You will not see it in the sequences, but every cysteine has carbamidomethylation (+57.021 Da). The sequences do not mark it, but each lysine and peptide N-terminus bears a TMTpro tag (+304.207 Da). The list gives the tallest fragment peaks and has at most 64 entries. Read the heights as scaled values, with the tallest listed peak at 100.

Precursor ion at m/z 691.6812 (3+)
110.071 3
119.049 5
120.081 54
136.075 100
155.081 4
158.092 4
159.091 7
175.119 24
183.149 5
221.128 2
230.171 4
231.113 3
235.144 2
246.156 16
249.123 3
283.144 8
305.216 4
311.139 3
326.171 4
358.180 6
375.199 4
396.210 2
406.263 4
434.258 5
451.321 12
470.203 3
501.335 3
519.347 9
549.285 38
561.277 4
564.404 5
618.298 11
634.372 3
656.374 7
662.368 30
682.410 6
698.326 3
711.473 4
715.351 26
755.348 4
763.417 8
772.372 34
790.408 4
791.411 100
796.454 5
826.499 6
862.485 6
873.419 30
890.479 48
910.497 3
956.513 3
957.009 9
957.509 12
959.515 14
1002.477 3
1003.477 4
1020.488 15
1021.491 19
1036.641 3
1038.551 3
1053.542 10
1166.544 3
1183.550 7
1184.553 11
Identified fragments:
m/z 136.08: immonium Y
m/z 791.41: b(4)+
m/z 120.08: immonium F
m/z 890.48: b(5)+
m/z 549.29: b(2)+
m/z 772.37: y(7)+
m/z 873.42: y(8)+
m/z 662.37: b(3)+
m/z 715.35: y(6)+
m/z 175.12: y(1)+
m/z 1021.49: y(9)+ isotope
m/z 246.16: y(2)+
m/z 1020.49: y(9)+
m/z 618.30: y(5)+
m/z 1053.54: b(6)+
m/z 763.42: a(4)+
m/z 283.14: int(YF-CO)
m/z 159.09: immonium W
m/z 1183.55: y(10)+
m/z 358.18: y(6)++
m/z 862.49: a(5)+
m/z 434.26: b(1)+
m/z 375.20: y(3)+
m/z 755.35: y(7)-NH3+
m/z 158.09: y(1)-NH3+
m/z 155.08: int(GP)
m/z 561.28: y(4)+
m/z 406.26: a(1)+
m/z 305.22: cleaved tag
m/z 470.20: int(PGWE)
m/z 231.11: int(FT-H2O)
m/z 634.37: a(3)+
m/z 1002.48: y(9)-H2O+
m/z 698.33: y(6)-NH3+
m/z 311.14: int(YF)
m/z 249.12: int(FT)
m/z 221.13: int(FT-CO)
Ranking:
#1 EDIEVYFTGPGWEAR (high)
Mods: only the fixed ones | Calculated monoisotopic mass: 2072.0176 Da | Error: +2.0 ppm | From protein: Transcription factor p65 (RELA, Q04206) | Protein positions: 222-236 | Protein's organism: Homo sapiens

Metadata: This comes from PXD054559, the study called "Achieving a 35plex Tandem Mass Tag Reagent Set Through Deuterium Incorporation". Organism(s): Homo sapiens. Conditions of this sample: material: cells. Protein cleavage by trypsin. Frag. method: HCD.